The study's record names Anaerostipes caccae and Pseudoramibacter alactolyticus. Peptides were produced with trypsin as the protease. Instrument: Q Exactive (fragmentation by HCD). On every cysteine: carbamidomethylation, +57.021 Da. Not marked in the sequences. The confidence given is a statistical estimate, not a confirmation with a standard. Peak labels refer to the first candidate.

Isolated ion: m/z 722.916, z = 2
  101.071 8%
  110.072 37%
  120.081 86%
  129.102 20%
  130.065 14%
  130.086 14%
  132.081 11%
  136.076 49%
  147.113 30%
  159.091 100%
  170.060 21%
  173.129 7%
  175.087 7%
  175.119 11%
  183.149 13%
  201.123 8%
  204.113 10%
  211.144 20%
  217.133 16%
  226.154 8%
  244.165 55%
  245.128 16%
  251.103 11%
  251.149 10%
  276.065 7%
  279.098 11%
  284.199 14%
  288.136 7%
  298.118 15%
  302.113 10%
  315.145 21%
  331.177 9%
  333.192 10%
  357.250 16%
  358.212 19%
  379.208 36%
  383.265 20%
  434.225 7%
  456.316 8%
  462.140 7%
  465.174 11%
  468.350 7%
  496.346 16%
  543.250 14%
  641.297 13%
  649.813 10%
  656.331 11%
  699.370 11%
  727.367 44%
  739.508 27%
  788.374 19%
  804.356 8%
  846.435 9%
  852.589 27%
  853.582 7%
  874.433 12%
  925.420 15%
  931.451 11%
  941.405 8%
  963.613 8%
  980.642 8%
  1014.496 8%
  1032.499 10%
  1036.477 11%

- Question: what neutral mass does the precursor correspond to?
  1443.817 Da; that is (m/z − 1.00728) times 2.

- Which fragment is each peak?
  y_1+ +K	147.113
y_2+ +P	244.165
y_3+ +L	357.250
y_4+ +V	456.316
y_7+ +GLI	739.508
y_8+ +L	852.589
y_9+ +Q	980.642
b_2+ +YD	279.098
b_3+ +W	465.174
y_1-H2O+	129.102
y_1-NH3+	130.086
y_2-H2O+	226.154
y_9-NH3+	963.613
a_2+	251.103
internal-LGL	284.199
internal-GLIV	383.265
imm(Q)	101.071
imm(Y)	136.076
imm(W)	159.091

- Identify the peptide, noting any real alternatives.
  - YDWQLGLIVLPK | almost certain, 99%